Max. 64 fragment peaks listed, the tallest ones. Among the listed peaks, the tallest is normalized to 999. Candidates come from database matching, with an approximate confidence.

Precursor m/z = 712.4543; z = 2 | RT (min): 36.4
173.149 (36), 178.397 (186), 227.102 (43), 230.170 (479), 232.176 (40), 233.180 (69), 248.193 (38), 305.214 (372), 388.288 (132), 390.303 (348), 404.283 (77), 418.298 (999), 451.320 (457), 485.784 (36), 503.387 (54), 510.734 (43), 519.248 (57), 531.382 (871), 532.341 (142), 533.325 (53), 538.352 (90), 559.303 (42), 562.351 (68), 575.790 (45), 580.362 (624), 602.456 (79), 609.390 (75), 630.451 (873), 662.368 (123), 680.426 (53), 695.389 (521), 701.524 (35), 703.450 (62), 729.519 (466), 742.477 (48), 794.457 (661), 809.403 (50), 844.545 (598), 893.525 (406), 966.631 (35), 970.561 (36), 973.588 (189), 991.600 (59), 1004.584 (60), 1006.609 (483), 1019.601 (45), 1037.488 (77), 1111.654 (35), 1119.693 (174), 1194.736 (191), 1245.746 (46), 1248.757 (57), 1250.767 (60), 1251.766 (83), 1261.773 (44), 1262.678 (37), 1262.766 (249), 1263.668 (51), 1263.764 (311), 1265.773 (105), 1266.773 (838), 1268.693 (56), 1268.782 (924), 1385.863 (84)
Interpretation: (tmtpro)-LLVVDEK(tmtpro)
Match probability: 0.70
Next best: (tmtpro)-LIVVDEK(tmtpro) (0.25)
The sequence fits with Ile and with Leu.
Identified fragments under the best match:
* 305.214 = cleaved tag
* 390.303 = a1
* 418.298 = b1
* 451.320 = y1
* 503.387 = a2
* 531.382 = b2
* 562.351 = y2-H2O
* 580.362 = y2
* 602.456 = a3
* 630.451 = b3
* 695.389 = y3
* 701.524 = a4
* 703.450 = prec-H2O²⁺
* 729.519 = b4
* 794.457 = y4
* 844.545 = b5
* 893.525 = y5
* 973.588 = b6
* 1006.609 = y6

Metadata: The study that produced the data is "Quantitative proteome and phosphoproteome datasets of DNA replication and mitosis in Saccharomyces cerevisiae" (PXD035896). Sample organism: Saccharomyces cerevisiae. Sample conditions: strain: W303; material: cells; genotype: wild type; medium: YEPD (yeast extract, peptone, glucose); method: TMT isobaric labelling. Peptides were generated by digestion with trypsin. Fragmented using HCD.